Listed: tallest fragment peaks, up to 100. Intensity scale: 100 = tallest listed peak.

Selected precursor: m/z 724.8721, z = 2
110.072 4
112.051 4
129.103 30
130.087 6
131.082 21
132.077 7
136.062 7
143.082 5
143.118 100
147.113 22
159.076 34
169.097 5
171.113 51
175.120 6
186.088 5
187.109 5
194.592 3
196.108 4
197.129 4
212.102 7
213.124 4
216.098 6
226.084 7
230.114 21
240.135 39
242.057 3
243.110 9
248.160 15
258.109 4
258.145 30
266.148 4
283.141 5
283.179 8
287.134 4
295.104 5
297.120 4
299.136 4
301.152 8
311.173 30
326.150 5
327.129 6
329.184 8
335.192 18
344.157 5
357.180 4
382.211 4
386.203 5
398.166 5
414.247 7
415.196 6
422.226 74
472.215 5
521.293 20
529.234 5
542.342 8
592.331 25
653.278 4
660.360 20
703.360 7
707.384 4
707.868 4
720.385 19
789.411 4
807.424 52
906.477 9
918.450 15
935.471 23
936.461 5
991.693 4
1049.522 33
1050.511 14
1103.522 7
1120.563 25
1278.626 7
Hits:
* AVSAANQSQAVSSTK	0.99
Modified residues: none
Molecular formula: C58H101N19O24
Mass error: +2.0 ppm
Cleavages seen: 13 of 14
Protein: Morphogenesis protein (NCU07481, Q7SG59)
Order not fixed by the main ion series: A1-V2
Fragment annotation: 143.12 a2 | 422.23 y4 | 807.42 y8 | 171.11 b2 | 240.14 b3-H2O | 159.08 int SA | 1049.52 y10 | 129.10 y1-H2O | 311.17 b4-H2O | 258.15 b3 | 592.33 y6 | 1120.56 y11 | 935.47 y9 | 147.11 y1 | 230.11 int SAA | 131.08 int SA-CO | 521.29 y5 | 720.39 y7 | 335.19 y3 | 918.45 y9-NH3 | 248.16 y2 | 243.11 int NQ | 329.18 b4 | 1278.63 y13 | 703.36 y7-NH3 | 212.10 int SAA-H2O | 1103.52 y11-NH3 | 216.10 int QS | 415.20 int QSQA | 130.09 y1-NH3 | 143.08 int AA | 186.09 int AN | 344.16 int QSQ | 386.20 int SQAV | 187.11 int VS | 169.10 int VS-H2O | 382.21 b5-H2O | 287.13 int SQA | 789.41 y8-H2O

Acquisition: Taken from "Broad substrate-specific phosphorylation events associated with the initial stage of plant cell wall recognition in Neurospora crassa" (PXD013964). Organism(s): Neurospora crassa. The sample: strain: FGSC 2489; genotype: wild type; medium: Vogel's salts, pre-grown on 2% sucrose; treatment: cellobiose; dose: 0.5%; time: 2 minute. The proteins had been digested by trypsin. The mass spectrometer used for acquisition was Q Exactive.